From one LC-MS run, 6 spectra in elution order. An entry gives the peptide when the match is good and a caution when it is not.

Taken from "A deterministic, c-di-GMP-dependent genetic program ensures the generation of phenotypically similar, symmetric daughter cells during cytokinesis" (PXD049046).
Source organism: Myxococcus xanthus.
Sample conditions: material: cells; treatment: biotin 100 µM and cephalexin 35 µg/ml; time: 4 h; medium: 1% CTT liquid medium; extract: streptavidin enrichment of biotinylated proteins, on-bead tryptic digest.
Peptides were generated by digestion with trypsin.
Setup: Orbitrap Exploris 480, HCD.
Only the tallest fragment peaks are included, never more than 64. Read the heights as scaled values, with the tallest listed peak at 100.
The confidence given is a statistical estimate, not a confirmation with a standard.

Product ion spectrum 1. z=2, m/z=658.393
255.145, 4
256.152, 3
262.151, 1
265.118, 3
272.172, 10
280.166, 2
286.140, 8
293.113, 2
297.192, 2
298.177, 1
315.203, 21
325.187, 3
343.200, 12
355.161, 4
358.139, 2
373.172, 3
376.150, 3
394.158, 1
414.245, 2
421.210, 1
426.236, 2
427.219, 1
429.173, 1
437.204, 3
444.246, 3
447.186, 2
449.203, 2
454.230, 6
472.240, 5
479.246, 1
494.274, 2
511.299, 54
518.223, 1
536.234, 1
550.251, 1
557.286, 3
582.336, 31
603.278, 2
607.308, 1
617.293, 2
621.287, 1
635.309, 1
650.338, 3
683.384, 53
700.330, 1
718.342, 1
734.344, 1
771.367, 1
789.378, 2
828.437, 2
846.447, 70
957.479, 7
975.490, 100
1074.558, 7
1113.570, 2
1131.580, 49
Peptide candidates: no confident match
Precursor neutral mass: 1314.771 Da

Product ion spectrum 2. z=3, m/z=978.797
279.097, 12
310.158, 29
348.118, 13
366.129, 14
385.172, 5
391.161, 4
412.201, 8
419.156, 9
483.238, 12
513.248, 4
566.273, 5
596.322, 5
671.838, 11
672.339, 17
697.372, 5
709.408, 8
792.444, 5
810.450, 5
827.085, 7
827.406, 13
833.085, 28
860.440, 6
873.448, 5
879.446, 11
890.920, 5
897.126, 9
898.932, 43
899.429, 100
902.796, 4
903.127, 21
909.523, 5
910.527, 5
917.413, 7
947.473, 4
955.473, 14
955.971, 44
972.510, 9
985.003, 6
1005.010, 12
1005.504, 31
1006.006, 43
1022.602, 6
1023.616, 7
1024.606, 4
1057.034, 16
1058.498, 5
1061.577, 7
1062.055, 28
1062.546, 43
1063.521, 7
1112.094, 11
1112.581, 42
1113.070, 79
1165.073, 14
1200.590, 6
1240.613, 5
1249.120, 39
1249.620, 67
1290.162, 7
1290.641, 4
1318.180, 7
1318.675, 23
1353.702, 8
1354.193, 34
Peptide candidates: unassigned
Precursor neutral mass: 2933.369 Da

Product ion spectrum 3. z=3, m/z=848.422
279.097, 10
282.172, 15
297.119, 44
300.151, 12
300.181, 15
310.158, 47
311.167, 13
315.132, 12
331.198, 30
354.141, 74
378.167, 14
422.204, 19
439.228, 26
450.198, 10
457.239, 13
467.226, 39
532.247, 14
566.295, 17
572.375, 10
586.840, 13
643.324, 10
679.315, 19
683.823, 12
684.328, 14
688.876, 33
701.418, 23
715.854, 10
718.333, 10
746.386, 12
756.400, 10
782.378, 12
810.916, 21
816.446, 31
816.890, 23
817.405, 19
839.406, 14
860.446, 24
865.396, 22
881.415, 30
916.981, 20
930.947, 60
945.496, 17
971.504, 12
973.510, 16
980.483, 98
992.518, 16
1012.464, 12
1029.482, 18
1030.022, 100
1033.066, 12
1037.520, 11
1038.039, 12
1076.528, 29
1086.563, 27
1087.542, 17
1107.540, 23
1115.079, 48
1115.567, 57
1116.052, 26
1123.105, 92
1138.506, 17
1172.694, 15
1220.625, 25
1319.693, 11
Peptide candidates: no reliable match
Precursor neutral mass: 2542.244 Da

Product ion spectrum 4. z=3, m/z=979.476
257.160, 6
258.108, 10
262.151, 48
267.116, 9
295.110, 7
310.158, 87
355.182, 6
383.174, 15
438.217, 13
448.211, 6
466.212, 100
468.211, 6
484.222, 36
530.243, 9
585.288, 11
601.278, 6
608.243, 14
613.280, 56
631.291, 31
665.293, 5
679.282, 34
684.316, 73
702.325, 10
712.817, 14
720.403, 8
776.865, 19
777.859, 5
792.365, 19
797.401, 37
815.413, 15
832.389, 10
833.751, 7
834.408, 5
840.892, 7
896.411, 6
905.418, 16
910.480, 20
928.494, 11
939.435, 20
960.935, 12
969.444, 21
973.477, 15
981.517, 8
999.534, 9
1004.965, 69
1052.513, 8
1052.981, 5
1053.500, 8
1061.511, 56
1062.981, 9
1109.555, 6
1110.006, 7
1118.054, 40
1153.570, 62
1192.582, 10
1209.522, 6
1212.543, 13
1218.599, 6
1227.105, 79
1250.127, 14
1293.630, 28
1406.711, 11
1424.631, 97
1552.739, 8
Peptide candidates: no confident match
Precursor neutral mass: 2935.406 Da
Part of the spectrum fits: MYEQLTDDELFAEVVR, 2+, precursor 979.47. Ions: b2 295.11, b5 665.29, y6 720.40, y10 1192.58, y11 1293.63, y12 1406.71

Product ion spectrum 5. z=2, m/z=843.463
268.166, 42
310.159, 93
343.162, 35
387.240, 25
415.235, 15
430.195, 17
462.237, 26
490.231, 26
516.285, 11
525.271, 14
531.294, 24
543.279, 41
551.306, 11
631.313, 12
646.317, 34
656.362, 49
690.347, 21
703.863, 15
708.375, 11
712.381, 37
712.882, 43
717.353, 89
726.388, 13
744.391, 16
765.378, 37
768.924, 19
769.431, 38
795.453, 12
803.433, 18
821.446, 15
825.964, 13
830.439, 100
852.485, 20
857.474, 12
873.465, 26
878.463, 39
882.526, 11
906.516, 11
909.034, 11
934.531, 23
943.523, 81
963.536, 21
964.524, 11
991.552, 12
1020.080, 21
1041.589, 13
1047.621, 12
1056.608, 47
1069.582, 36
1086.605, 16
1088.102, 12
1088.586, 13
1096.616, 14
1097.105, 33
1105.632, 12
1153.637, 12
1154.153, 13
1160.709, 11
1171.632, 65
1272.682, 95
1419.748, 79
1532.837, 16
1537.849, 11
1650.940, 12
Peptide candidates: unassigned
Precursor neutral mass: 1684.911 Da
Part of the spectrum fits: GPIFTDLLLADEINR, 2+, precursor 843.96. Ions: b3 268.17, b4 415.24, b5 516.29, b6 631.31, y5 646.32, y6 717.35, b7 744.39, y7 830.44, b8 857.47, y8 943.52, y9 1056.61, y10 1171.63, y11 1272.68, y12 1419.75, y13 1532.84

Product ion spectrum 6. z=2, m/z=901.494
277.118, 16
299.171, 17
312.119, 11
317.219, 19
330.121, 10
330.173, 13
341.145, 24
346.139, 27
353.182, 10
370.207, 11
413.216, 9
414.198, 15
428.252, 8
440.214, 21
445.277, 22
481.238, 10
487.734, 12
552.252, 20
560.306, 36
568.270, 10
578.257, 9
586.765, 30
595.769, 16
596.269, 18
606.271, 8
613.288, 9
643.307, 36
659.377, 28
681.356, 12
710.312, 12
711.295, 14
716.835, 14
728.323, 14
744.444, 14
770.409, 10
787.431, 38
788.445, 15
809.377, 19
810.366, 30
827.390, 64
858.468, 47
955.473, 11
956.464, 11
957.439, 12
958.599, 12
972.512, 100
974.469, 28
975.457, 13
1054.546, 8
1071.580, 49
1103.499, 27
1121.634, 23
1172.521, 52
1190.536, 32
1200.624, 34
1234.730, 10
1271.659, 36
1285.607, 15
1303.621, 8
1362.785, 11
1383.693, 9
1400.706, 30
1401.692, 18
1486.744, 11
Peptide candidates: no reliable match
Precursor neutral mass: 1800.973 Da
Part of the spectrum fits: QGLAQDDVFESIEAEVNAQVDQAVK, 3+, precursor 901.77. Ions: b3 299.17, y3 317.22, b4 370.21, y4 445.28, y5 560.31, y6 659.38, b7 728.32, y7 787.43, b8 827.39, y8 858.47, y9 972.51, y10 1071.58, b10 1103.50, b11 1190.54, y11 1200.62, y12 1271.66, b12 1303.62, y13 1400.71